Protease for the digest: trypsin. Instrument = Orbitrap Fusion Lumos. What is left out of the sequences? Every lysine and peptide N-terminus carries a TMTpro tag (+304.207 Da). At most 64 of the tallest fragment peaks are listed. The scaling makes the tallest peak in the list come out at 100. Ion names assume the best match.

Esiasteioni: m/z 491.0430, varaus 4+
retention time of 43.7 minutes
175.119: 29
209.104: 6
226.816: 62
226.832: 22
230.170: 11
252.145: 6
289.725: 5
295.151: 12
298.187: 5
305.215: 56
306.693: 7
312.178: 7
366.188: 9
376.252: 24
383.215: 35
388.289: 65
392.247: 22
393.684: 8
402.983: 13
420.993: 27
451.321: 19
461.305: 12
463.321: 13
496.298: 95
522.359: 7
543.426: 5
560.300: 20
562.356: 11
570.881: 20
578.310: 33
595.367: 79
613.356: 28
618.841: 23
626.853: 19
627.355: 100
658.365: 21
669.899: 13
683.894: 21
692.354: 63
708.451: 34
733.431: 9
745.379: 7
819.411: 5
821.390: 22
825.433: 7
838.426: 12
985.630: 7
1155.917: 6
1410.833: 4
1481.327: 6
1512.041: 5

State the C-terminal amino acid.
R = arginine.

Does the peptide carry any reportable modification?
Nope.

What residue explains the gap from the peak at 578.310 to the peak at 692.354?
The separation is 114.044, consistent with asparagine (N) at residue mass 114.043.

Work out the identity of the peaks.
m/z 175.119: y1
m/z 209.104: int(AH)
m/z 295.151: y2-NH3
m/z 298.187: y5(2+)
m/z 305.215: tag ion
m/z 312.178: y2
m/z 366.188: y3-NH3
m/z 376.252: b1
m/z 383.215: y3
m/z 496.298: y4
m/z 560.300: b3-H2O
m/z 562.356: int(EK)
m/z 570.881: y7(2+)
m/z 578.310: b3
m/z 595.367: y5
m/z 618.841: b6-NH3(2+)
m/z 627.355: b6(2+)
m/z 683.894: b7(2+)
m/z 692.354: b4
m/z 708.451: y6
m/z 733.431: b8(2+)
m/z 821.390: b5

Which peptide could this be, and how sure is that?
ADSNEKIVIAHR
How sure: very strong
Next best: none in contention

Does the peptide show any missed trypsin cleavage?
1 missed, following K6.

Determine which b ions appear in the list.
b1, b3, b4, b5, b6, b7 and b8.

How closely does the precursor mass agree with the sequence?
The theoretical m/z is 491.0411, which gives an error of +4.0 ppm.

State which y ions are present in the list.
y1, y2, y3, y4, y5, y6 and y7.